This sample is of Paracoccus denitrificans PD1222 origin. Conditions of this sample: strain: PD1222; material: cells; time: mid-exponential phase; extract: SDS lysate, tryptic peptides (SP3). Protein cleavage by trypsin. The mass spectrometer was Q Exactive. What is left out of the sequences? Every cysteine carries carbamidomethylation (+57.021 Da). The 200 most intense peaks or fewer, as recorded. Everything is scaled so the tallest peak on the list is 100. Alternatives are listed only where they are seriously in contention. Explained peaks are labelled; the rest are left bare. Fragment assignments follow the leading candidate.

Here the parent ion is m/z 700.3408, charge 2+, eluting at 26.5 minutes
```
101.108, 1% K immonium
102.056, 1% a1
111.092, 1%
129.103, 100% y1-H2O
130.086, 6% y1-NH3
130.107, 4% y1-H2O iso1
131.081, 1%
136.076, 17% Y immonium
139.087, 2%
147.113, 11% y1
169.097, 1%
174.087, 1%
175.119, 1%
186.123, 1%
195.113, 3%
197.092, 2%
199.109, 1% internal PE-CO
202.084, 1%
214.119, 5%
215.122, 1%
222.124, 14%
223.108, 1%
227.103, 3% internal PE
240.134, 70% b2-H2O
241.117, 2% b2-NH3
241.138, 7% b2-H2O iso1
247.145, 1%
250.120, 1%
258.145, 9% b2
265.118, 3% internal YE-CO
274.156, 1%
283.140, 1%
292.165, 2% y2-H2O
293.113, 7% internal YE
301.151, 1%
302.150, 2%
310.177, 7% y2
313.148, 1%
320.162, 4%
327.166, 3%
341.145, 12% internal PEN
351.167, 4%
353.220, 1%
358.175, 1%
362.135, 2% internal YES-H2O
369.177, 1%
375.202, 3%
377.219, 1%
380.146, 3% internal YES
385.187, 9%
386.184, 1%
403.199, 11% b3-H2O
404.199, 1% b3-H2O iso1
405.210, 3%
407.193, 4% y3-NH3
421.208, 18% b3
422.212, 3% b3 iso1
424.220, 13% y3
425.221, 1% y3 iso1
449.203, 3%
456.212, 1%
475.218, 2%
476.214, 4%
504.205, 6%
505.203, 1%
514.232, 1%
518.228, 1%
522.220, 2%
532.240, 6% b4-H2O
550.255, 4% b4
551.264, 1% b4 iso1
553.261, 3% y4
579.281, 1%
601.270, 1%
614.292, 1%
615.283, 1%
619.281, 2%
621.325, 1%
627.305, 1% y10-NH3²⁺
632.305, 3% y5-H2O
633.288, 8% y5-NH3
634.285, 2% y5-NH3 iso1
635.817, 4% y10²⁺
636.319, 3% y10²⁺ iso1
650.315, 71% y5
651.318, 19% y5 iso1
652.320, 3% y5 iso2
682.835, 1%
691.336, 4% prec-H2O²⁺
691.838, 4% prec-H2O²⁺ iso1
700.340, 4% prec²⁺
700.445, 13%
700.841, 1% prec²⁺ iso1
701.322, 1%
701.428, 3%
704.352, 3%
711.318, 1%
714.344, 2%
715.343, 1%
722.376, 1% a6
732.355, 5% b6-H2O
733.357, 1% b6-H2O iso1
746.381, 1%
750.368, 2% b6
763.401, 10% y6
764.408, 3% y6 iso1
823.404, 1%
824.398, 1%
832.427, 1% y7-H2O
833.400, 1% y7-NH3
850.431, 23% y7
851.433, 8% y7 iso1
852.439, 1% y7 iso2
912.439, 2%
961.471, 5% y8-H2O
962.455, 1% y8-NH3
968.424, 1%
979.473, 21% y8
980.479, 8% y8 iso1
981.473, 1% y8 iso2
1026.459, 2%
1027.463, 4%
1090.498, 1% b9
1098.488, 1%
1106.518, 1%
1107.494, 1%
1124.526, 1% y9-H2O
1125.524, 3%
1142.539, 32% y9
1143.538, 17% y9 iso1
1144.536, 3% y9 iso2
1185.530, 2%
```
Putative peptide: EKYESLPENYK
Estimated confidence: confident, 99%
Other contenders: none
Chemical formula: C63H94N14O22
Precursor mass error: +0.2 ppm
Bonds covered: 10 of 10
Species: Paracoccus denitrificans
Precursor neutral mass: 1398.667 Da
Stretches of unproven order: none